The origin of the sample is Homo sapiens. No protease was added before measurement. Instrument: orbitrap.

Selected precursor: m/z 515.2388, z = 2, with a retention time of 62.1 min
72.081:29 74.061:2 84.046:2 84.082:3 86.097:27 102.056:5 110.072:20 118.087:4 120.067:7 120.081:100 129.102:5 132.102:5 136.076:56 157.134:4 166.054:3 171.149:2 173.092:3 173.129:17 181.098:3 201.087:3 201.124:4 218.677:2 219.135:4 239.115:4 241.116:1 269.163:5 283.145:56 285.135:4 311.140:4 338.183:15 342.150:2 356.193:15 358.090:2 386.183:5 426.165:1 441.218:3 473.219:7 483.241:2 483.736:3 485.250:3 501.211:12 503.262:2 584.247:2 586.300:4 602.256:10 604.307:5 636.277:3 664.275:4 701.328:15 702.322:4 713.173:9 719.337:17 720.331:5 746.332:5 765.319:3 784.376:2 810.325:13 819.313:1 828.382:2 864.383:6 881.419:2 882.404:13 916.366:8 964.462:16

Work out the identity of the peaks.
y1 +V at 118.087 | y2 +T at 219.135 | y3 +H at 356.193 | y4 +F at 503.262 | y5 +T at 604.307 | y6 +D at 719.337 | y7 +Y at 882.404 | b2 +FY at 311.140 | b3 +D at 426.165 | y2-H2O at 201.124 | y3-H2O at 338.183 | y4-H2O at 485.250 | y5-H2O at 586.300 | y6-H2O at 701.328 | y7-H2O at 864.383 | a2 at 283.145 | internal-HT at 239.115 | internal-FH at 285.135 | internal-TFH at 386.183 | internal-DTFH at 501.211 | imm. V at 72.081 | imm. T at 74.061 | imm. H at 110.072 | imm. F at 120.081 | imm. Y at 136.076

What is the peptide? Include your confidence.
FYDTFHTV
Probability correct: 0.99

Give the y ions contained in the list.
y1, y2, y3, y4, y5, y6 and y7.